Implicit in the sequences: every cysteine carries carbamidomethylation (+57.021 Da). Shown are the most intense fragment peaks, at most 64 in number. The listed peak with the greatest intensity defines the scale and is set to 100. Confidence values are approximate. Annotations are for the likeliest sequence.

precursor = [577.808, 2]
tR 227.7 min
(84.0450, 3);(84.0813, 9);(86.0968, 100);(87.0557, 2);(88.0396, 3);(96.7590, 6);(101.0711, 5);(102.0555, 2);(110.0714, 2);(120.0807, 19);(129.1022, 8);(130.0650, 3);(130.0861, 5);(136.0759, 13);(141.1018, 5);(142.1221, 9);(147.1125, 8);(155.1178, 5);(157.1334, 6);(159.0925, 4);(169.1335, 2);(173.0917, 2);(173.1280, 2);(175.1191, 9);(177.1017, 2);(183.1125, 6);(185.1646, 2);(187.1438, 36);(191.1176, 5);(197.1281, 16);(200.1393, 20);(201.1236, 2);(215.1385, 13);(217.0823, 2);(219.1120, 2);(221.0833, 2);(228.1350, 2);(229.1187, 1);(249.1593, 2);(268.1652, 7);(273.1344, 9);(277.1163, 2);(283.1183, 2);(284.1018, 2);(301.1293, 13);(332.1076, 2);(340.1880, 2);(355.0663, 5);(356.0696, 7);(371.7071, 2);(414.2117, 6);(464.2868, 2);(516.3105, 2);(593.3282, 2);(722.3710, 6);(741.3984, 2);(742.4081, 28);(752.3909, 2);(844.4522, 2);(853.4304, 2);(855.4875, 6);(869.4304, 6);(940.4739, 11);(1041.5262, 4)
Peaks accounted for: 147.1125 (y1) | 464.2868 (y4) | 593.3282 (y5) | 722.3710 (y6) | 869.4304 (y7) | 940.4739 (y8) | 1041.5262 (y9) | 215.1385 (b2) | 129.1022 (y1-18) | 130.0861 (y1-17) | 197.1281 (b2-18) | 268.1652 (b3-18) | 187.1438 (a2) | 173.0917 (internal TA) | 191.1176 (internal AF-28) | 219.1120 (internal AF) | 277.1163 (internal FE) | 84.0450 (Imm-E-18) | 84.0813 (Imm-K-17) | 86.0968 (Imm-L/I) | 102.0555 (Imm-E) | 120.0807 (Imm-F)
Proposed sequence: ITAFEEGFLK
Probability: 99%
PTMs: none
Theoretical neutral mass: 1153.6019 Da
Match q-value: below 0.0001
Source protein: ATP synthase subunit alpha (TRIADDRAFT_63713, B3RR48)
Protein positions: 405-414
Residues the ladder does not order: G7-L9
Looks chimeric with: NWIPELVER (2+, m/z 578.31): 175.1191 (y1) | 301.1293 (b2) | 414.2117 (b3) | 516.3105 (y4) | 742.4081 (y6) | 855.4875 (y7)

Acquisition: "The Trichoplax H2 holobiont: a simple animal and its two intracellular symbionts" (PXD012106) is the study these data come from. Species sampled: Trichoplax sp. H2. Recorded for this sample: material: whole animals. enzyme=trypsin. Which instrument and fragmentation? Q Exactive and HCD.